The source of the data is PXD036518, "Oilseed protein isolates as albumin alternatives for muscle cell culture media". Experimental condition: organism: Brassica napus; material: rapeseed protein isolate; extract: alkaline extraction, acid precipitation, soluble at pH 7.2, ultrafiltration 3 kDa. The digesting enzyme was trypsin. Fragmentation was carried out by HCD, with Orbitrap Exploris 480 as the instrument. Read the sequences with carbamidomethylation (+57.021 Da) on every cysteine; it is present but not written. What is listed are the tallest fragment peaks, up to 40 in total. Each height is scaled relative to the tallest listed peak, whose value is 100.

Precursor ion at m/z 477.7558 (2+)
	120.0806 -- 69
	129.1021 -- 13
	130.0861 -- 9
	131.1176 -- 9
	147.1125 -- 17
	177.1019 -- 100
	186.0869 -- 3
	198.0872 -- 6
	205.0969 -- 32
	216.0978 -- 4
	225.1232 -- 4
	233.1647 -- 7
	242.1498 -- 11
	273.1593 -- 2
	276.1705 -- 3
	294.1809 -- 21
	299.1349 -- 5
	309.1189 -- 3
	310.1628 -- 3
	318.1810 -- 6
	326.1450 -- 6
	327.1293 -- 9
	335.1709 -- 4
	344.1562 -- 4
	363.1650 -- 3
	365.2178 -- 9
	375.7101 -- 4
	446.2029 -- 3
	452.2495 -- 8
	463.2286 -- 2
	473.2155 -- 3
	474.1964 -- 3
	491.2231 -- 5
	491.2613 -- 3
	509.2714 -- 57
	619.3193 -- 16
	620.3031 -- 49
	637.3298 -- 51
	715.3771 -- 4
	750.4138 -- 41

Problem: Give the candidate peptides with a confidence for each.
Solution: GFIQGSAFK (prob. 99%)

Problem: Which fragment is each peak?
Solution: 177.1019 -> a2, 120.0806 -> Imm-F, 509.2714 -> y5, 637.3298 -> y6, 620.3031 -> y6-NH3, 750.4138 -> y7, 205.0969 -> b2, 294.1809 -> y2, 147.1125 -> y1, 619.3193 -> y6-H2O, 129.1021 -> y1-H2O, 242.1498 -> int(IQ), 130.0861 -> y1-NH3, 365.2178 -> y3, 452.2495 -> y4, 198.0872 -> int(GSA-H2O), 318.1810 -> b3, 375.7101 -> y7^2, 344.1562 -> int(QGSA), 216.0978 -> int(GSA), 310.1628 -> y6-H2O^2, 276.1705 -> y2-H2O, 491.2613 -> y5-H2O, 186.0869 -> int(QG), 363.1650 -> int(GSAF)

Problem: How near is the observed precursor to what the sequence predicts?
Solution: theoretical_mz=477.7558; error=0.0 ppm.

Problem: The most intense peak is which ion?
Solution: m/z 177.1019 is identified as a2, representing the first 2 residues (GF), charge 1+, minus CO.

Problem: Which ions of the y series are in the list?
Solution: y1, y2, y3, y4, y5, y6 and y7.